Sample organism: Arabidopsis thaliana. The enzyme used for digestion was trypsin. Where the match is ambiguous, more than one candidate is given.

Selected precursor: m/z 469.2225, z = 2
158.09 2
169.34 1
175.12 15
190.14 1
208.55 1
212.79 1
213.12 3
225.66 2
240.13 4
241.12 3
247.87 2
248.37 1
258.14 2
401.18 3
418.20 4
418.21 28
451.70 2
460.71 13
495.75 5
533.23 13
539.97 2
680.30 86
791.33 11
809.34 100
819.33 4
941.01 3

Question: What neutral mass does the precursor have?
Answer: The neutral mass is 936.430 Da, from (m/z − 1.00728) × 2.

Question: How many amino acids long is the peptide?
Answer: 7 amino acid residues.

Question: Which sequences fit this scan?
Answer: KEFDNER
Probability correct: 0.99

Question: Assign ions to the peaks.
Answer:
158.09 y1-NH3
175.12 y1
240.13 b2-H2O
241.12 b2-NH3
258.14 b2
401.18 y3-NH3
418.21 y3
460.71 precursor-NH3^2+
533.23 y4
680.30 y5
791.33 y6-H2O
809.34 y6

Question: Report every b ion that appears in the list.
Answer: b2.

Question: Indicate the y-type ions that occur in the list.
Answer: y1, y3, y4, y5 and y6.